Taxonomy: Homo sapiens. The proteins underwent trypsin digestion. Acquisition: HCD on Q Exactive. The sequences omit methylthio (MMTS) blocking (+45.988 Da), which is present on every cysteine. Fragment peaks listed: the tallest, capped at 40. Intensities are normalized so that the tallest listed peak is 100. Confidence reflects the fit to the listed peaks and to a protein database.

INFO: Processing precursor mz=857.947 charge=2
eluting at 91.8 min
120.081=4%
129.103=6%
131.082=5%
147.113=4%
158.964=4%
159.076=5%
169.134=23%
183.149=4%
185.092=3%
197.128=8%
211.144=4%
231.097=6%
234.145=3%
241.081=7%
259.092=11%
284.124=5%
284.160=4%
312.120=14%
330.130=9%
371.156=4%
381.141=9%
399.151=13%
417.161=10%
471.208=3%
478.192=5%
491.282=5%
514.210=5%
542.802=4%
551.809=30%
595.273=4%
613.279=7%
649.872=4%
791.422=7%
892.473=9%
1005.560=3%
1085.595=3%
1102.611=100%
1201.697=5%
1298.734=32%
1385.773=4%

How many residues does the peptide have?
Peptide length = 17 residues.

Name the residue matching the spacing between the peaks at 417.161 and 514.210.
The gap is 97.049, which matches proline (P), residue mass 97.053.

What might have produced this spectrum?
EEASPVPLTSNVGSTVK
P(correct): 99%

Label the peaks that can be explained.
129.103 [y1-H2O]; 131.082 [internal AS-CO]; 147.113 [y1]; 159.076 [internal AS]; 169.134 [internal PV-CO]; 183.149 [internal PL-CO]; 185.092 [internal SP]; 197.128 [internal PV]; 211.144 [internal PL]; 231.097 [a2]; 241.081 [b2-H2O]; 259.092 [b2]; 284.160 [internal SPV]; 312.120 [b3-H2O]; 330.130 [b3]; 399.151 [b4-H2O]; 417.161 [b4]; 491.282 [y5]; 514.210 [b5]; 542.802 [y11-H2O 2+]; 551.809 [y11 2+]; 595.273 [b6-H2O]; 613.279 [b6]; 649.872 [y13 2+]; 791.422 [y8]; 892.473 [y9]; 1005.560 [y10]; 1085.595 [y11-NH3]; 1102.611 [y11]; 1298.734 [y13]; 1385.773 [y14]

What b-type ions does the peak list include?
b2, b3, b4, b5 and b6.

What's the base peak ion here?
It is y11 at m/z 1102.611: the last 11 residues (PLTSNVGSTVK), charge 1+.